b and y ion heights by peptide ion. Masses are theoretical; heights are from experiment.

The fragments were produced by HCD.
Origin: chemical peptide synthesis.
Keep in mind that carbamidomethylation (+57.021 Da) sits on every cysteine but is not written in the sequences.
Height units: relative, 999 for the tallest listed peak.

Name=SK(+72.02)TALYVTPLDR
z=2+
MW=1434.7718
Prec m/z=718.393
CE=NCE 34
ProductMz	Relative intensity	Ion
175.1190	431	y1
288.1554	508	b2
290.1459	35	y2
389.2031	366	b3
403.2299	10	y3
460.2402	92	b4
500.2827	337	y4
573.3243	53	b5
601.3304	374	y5
631.3373	9	b11(2+)
700.3988	490	y6
863.4622	999	y7
976.5462	533	y8
1047.5834	513	y9
1148.6310	943	y10
END

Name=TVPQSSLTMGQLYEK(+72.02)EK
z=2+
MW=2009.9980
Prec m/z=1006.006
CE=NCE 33
ProductMz	Relative intensity	Ion
147.1128	343	y1
201.1234	222	b2
276.1554	256	y2
476.2715	765	y3
513.2667	219	b5
768.3774	726	y5
881.4615	369	y6
1009.5201	111	y7
1066.5415	999	y8
1197.5820	447	y9
1298.6296	549	y10
1498.7457	240	y12
1585.7778	325	y13
END

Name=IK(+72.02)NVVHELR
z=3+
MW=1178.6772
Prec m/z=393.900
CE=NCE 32
ProductMz	Relative intensity	Ion
175.1190	258	y1
209.1264	22	y3(2+)
277.6559	371	y4(2+)
288.2030	356	y2
314.2074	182	b2
327.1901	149	y5(2+)
376.7243	105	y6(2+)
382.2267	58	b6(2+)
417.2456	387	y3
428.2504	192	b3
433.7458	290	y7(2+)
446.7480	12	b7(2+)
503.2900	31	b8(2+)
527.3188	240	b4
533.8038	999	y8(2+)
554.3045	906	y4
626.3872	27	b5
653.3729	433	y5
752.4413	203	y6
866.4843	121	y7
892.4887	18	b7
END

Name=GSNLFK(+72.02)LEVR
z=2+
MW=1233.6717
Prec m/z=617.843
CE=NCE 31
ProductMz	Relative intensity	Ion
145.0608	73	b2
175.1190	796	y1
259.1037	525	b3
274.1874	351	y2
372.1878	160	b4
403.2299	230	y3
516.3140	404	y4
716.4301	720	y5
719.3723	16	b6
832.4564	9	b7
863.4985	999	y6
961.4989	9	b8
976.5826	150	y7
1060.5674	3	b9
1090.6255	39	y8
END

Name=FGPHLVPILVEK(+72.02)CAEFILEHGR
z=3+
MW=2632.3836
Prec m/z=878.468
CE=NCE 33
ProductMz	Relative intensity	Ion
175.1190	661	y1
232.1404	70	y2
369.1993	120	y3
487.7947	37	b9(2+)
498.2419	102	y4
552.2929	105	b5
611.3260	204	y5
651.3613	326	b6
701.9083	36	b12(2+)
724.4100	108	y6
861.4981	145	b8
871.4785	155	y7
974.5822	132	b9
1071.5582	192	y9
1073.6506	78	b10
1230.1432	999	b21(2+)
1402.8093	32	b12
END